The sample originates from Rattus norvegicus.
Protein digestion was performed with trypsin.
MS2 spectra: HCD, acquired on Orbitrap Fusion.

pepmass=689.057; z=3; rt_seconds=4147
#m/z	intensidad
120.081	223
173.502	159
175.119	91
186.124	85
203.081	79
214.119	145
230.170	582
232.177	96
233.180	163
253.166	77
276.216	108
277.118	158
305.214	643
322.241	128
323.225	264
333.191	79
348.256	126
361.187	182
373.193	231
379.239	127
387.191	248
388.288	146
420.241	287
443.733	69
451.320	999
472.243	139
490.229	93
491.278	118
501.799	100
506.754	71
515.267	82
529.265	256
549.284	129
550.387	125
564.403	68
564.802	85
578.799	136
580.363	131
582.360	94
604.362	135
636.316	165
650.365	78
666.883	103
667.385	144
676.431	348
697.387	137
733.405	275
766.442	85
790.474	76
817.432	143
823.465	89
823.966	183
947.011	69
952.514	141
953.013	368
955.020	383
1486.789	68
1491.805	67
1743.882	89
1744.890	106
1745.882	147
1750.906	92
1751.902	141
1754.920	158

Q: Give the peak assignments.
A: 451.320 y1 +K[TMTpro], 580.363 y2 +E, 766.442 y3 +W, 666.883 y8²⁺, 823.465 y11²⁺ +ALE, 420.241 b1 +[TMTpro]-D, 491.278 b2 +A, 604.362 b3 +L, 733.405 b4 +E, 501.799 b6²⁺ +LR, 650.365 b9²⁺ +PAE, 305.214 cleaved tag, 667.385 y8²⁺ 13C

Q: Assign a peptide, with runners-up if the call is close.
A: {"[TMTpro]-DALELRPAEWEK[TMTpro]": 0.99}

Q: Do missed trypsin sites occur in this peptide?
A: No missed cleavages.

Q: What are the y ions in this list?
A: y1, y2, y3, y8 and y11.

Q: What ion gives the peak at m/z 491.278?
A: The ion at m/z 491.278 is b2, corresponding to the first 2 residues (DA), charge 1+.

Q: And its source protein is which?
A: Adhesion G protein-coupled receptor B3 (Adgrb3, D4A831), residues 1494 to 1505.